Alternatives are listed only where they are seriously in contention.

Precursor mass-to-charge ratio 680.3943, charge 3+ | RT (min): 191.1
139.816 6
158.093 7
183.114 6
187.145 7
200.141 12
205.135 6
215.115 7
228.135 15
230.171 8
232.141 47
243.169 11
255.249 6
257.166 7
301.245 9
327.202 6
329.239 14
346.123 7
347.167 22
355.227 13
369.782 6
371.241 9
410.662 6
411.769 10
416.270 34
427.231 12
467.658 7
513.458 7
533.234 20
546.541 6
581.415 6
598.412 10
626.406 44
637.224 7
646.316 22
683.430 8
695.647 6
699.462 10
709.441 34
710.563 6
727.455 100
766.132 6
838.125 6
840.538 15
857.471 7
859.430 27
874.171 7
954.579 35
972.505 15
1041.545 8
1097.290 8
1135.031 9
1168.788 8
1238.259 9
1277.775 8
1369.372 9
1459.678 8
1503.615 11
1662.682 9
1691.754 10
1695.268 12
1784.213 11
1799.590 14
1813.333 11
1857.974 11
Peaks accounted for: 371.24 (y3); 972.51 (y8); 727.46 (b4); 840.54 (b5); 954.58 (b6); 158.09 (y1-NH3); 709.44 (b4-H2O); 355.23 (b4-H2O 2+); 411.77 (b5-H2O 2+); 699.46 (a4); 230.17 (whole tag)
Top candidate: [+42.0106]-K[+229.1629]DVLINLEMQNVPVR - 0.85
Mass error: +8.0 ppm | Intensity explained: 30% | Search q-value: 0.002 | Source protein: Lactase (A0A3Q2CJI9) | Location: 2-16 | Order taken from the database: K1-L4, E8-V12, P13-R15

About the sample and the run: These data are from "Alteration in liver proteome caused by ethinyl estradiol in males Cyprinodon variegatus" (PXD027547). The analysed material came from Cyprinodon variegatus. Sample details: run type: fraction series; material: liver; sex: male; TMT mix: 5 ethinyl estradiol 100 ng/L pools and 5 solvent control (DMSO) pools; time: 7 days exposure. The sample was digested using trypsin. What were the spectra measured on? LTQ Orbitrap Elite.